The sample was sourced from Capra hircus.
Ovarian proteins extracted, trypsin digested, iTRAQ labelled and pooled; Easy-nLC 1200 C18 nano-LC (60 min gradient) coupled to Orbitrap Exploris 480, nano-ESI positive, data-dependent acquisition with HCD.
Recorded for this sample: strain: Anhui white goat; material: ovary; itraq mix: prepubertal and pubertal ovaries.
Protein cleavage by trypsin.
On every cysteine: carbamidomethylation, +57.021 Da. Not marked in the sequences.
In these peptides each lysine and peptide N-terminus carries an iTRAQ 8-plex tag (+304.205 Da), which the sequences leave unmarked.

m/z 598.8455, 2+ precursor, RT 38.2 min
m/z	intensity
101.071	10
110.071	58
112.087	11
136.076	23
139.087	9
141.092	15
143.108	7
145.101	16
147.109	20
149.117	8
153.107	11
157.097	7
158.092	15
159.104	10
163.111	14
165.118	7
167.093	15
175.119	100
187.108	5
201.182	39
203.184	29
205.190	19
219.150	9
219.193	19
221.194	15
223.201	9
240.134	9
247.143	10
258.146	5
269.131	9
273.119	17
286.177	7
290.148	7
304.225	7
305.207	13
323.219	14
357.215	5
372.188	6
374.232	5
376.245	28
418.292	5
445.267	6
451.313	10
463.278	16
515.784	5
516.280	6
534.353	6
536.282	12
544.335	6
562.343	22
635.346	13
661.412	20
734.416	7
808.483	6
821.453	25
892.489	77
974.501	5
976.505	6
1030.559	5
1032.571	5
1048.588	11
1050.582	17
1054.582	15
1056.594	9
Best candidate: ASVVFVDR
Confidence: 99%
Alternatives: -
Modified residues: only the fixed ones
Elemental formula: C47[13C]7H89N14[15N]O15
Monoisotopic mass: 1195.6868 Da
Precursor error: -8.6 ppm
Intensity explained: 34%
Backbone bonds with an ion: 7 of 7
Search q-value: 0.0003
Observed mass: 1195.676 Da
Marked peaks: y1+ (175.119); y2+ (290.148); y4+ (536.282); y5+ (635.346); y6+ (734.416); y7+ (821.453); b1+ (376.245); b2+ (463.278); b3+ (562.343); b4+ (661.412); b5+ (808.483); y1-NH3+ (158.092); y2-NH3+ (273.119); y3-NH3+ (372.188); b2-H2O+ (445.267); b3-H2O+ (544.335); a3+ (534.353); internal SVV (286.177); Imm-R-NH3 (112.087)